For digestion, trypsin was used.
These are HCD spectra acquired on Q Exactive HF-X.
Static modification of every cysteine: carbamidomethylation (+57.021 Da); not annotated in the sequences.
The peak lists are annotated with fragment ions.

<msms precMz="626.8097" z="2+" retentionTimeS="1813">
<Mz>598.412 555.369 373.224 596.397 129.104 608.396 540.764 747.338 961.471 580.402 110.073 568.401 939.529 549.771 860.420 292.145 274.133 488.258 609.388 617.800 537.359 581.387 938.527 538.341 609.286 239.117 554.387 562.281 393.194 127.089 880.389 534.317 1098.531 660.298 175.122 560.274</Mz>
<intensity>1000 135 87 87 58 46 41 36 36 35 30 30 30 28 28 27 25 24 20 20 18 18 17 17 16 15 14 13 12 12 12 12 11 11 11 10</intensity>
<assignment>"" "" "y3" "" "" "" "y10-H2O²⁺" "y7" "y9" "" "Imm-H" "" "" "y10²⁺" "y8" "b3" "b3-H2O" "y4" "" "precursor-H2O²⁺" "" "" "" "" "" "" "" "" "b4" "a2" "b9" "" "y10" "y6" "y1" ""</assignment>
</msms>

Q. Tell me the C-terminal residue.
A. Arginine, symbol R.

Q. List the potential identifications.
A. GPHTLSGDDPTR - 99%

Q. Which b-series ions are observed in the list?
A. b3, b4 and b9.

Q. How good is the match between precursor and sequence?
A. The theoretical m/z is 626.7995, which gives an error of +16.3 ppm.